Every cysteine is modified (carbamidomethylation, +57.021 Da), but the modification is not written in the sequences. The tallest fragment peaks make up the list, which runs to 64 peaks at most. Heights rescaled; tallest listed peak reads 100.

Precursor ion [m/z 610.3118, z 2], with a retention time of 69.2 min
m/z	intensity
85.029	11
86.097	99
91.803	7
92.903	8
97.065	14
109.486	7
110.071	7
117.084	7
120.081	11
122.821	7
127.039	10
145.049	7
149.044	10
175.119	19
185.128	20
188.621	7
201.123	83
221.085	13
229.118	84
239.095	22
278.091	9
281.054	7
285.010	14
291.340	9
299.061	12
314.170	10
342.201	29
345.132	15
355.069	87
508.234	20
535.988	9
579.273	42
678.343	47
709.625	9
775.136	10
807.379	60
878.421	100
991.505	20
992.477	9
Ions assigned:
- y1 +R, 175.12
- y4 +AMM, 508.23
- y5 +A, 579.27
- y6 +V, 678.34
- y7 +E, 807.38
- y8 +A, 878.42
- y9 +L, 991.51
- b2 +DL, 229.12
- b3 +L, 342.20
- a2, 201.12
- internal LA, 185.13
- internal LAE, 314.17
- imm L/I, 86.10
Best hit: DLLAEVAAMMR (0.99)
Error: -0.8 ppm; Explained intensity: 65%; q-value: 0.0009; Residues whose order the peaks leave open: D1-L2, A8-M10

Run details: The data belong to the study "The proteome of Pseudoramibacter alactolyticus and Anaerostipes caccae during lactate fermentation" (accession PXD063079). The study covers Anaerostipes caccae and Pseudoramibacter alactolyticus. Sample conditions: material: cells; time: mid-exponential phase. Proteolysis was carried out with trypsin. Note that the data were acquired on Q Exactive with HCD fragmentation.